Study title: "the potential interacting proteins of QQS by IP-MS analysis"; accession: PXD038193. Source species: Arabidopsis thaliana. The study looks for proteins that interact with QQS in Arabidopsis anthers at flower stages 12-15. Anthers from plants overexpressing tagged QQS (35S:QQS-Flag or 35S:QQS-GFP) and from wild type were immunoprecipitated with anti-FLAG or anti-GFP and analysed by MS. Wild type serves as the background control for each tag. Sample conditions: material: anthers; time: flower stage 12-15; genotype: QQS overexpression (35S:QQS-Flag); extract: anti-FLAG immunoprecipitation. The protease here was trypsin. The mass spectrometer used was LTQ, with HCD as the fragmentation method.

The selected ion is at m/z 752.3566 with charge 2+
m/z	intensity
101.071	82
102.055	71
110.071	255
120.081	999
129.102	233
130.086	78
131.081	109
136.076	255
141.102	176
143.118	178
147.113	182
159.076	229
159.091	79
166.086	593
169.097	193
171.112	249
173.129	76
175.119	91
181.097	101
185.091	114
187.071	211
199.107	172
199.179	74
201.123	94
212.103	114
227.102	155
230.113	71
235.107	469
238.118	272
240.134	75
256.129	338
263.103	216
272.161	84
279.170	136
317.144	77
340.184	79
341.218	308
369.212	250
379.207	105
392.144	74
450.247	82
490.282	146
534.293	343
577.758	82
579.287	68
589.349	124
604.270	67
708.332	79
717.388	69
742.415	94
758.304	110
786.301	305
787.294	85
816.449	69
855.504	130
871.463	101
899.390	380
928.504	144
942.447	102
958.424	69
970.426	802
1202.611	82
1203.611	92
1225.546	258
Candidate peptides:
1. DFEEAGHLAPTGLF | 99%
Molecular formula: C69H98N16O22
Monoisotopic mass: 1502.7042 Da
Precursor mass error: -3.7 ppm
Share of listed intensity explained: 65%
Bond coverage: 7 of 13
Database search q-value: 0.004
Species: Arabidopsis thaliana
Measured neutral mass: 1502.699 Da
Termini: one end was not made by the enzyme
Annotated peaks: 102.055 immonium E; 110.071 immonium H; 120.081 immonium F; 131.081 int(TG-CO); 141.102 int(AP-CO); 143.118 int(GL-CO); 159.076 int(TG); 166.086 y1; 169.097 int(AP); 171.112 int(GL); 181.097 int(PT-H2O); 199.107 int(PT); 235.107 a2; 238.118 int(PTG-H2O); 256.129 int(PTG); 263.103 b2; 272.161 int(TGL); 279.170 y2; 369.212 int(PTGL); 379.207 int(AGHL); 392.144 b3; 534.293 y5; 604.270 b12-H2O 2+; 758.304 a7; 786.301 b7; 899.390 b8; 970.426 b9; 1225.546 b12